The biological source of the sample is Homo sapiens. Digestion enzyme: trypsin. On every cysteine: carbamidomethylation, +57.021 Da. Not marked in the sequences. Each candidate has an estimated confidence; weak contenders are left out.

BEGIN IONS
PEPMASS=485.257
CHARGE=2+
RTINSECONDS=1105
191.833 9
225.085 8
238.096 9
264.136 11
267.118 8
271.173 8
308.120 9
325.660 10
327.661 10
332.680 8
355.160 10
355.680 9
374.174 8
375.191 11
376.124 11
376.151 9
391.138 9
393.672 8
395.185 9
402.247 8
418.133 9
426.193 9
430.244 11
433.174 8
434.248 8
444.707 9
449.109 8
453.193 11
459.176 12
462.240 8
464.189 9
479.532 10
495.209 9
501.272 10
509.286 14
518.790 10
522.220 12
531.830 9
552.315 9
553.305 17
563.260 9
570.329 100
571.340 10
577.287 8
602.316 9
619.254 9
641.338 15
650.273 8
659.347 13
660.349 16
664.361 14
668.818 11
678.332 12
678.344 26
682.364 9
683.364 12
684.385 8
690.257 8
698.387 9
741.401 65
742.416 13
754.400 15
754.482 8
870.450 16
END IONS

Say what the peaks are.
402.247 [y3], 570.329 [y5], 684.385 [y6], 741.401 [y7], 870.450 [y8], 553.305 [y5-NH3]

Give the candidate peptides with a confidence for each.
1. VEGNPALNR, probability 0.99